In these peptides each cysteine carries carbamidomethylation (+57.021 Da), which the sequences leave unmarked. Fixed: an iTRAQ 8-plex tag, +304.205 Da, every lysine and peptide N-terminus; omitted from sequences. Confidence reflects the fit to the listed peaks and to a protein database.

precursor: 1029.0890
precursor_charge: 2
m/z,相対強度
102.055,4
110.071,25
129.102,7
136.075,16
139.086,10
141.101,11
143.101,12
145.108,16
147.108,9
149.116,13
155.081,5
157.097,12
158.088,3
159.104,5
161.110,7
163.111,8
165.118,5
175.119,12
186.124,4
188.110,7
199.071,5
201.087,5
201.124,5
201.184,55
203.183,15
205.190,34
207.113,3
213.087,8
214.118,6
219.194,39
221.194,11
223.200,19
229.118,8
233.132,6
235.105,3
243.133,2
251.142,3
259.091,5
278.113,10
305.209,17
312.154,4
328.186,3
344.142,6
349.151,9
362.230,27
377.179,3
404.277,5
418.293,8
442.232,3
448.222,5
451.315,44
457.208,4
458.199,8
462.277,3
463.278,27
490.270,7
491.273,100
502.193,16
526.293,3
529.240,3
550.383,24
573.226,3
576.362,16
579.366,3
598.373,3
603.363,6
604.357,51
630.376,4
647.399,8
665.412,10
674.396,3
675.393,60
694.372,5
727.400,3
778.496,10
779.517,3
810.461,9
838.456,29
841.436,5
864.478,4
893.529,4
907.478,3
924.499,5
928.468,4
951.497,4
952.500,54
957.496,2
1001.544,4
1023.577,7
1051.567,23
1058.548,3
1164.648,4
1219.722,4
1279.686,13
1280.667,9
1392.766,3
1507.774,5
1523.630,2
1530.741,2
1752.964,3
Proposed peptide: GEIAYNVIDLDVK
Confidence in the match: very high, 99%
Mods: only the fixed ones | Formula: C79[13C]14H153N21[15N]2O28 | Theoretical neutral mass: 2056.1666 Da | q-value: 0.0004 | Source protein: phosphoglycerate dehydrogenase (PTTT1_LOCUS38506, A0A8J9SD13) | Species: Phaeodactylum tricornutum | Neutral mass: 2056.163 Da | Order taken from the database: none
Peak identities: imm(E) 102.06, imm(Y) 136.08, int NV-28 186.12, int ID-28 201.12, int AY-28 207.11, int NV 214.12, int ID 229.12, int AY 235.11, int EI 243.13, int YN 278.11, cleaved tag 305.21, int VID 328.19, int DLD 344.14, int AYN 349.15, b1 362.23, int YNV 377.18, y1 451.32, a2 463.28, b2 491.27, y2 550.38, a3 576.36, b3 604.36, y3-18 647.40, y3 665.41, b4 675.39, y10^2 727.40, y4 778.50, a5 810.46, b5 838.46, y5 893.53, a6 924.50, b6 952.50, a7 1023.58, b7 1051.57, b8 1164.65, y8 1219.72, b9 1279.69, b10 1392.77, b11 1507.77

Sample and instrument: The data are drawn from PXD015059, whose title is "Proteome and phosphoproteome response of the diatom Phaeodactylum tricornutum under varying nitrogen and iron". Sample origin: Phaeodactylum tricornutum. The sample: material: cells. Peptides were generated by digestion with trypsin. Spectra from LTQ Orbitrap Velos.